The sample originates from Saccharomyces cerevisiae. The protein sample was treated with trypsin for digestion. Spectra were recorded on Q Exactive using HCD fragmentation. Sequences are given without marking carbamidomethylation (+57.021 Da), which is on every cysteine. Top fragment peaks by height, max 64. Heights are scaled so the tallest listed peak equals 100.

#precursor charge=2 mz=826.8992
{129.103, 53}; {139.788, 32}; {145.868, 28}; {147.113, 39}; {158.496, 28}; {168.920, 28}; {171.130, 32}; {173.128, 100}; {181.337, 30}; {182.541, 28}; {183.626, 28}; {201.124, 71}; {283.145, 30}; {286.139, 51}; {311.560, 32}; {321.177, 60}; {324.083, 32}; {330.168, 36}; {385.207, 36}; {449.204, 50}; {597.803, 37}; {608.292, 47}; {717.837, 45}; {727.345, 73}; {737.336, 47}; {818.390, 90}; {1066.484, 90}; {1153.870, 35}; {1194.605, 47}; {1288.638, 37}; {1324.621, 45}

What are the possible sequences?
#1 SIEEKDTLEGTESSK (99%)

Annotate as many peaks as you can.
147.113,y1
321.177,y3
608.292,y6
737.336,y7
1066.484,y10
1194.605,y11
597.803,y11(2+)
201.124,b2
330.168,b3
129.103,y1-H2O
717.837,y13-H2O(2+)
173.128,a2
818.390,prec-NH3(2+)

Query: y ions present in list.
y1, y3, y6, y7, y10 and y11.

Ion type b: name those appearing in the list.
b2 and b3.

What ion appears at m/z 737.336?
That peak, m/z 737.336, is y7: the last 7 residues (EGTESSK), charge 1+.

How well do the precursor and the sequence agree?
That is an error of +3.0 ppm, since the calculated m/z is 826.8967.